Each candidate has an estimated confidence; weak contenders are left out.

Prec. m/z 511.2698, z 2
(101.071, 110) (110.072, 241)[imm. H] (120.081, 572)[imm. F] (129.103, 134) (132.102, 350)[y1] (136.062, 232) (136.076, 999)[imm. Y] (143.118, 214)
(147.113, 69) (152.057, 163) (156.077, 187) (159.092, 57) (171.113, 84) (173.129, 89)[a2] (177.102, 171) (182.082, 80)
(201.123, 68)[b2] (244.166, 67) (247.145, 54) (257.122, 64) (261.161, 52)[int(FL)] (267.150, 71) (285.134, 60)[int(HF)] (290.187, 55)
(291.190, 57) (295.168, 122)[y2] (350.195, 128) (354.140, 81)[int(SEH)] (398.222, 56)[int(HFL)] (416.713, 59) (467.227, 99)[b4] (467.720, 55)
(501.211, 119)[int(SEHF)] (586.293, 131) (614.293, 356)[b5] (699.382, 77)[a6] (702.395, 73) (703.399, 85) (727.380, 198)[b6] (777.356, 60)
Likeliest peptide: LSEHFLYL [confident, 98%]
Modifications: none | Monoisotopic mass: 1020.5280 Da | Intensity explained: 59% | Bonds covered: 5 of 7 | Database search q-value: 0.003 | Protein: 26S proteasome regulatory subunit RPN1 (RPN1, P38764) | Residues: 335-342 | Taxon: Saccharomyces cerevisiae | Termini: one end was not made by the enzyme | Order taken from the database: L1-S2, E3-H4

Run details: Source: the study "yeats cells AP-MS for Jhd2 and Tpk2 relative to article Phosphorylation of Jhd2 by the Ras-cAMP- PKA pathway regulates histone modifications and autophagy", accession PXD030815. Sample origin: Saccharomyces cerevisiae. The digest was prepared with trypsin. Instrument: Q Exactive HF (fragmentation by HCD).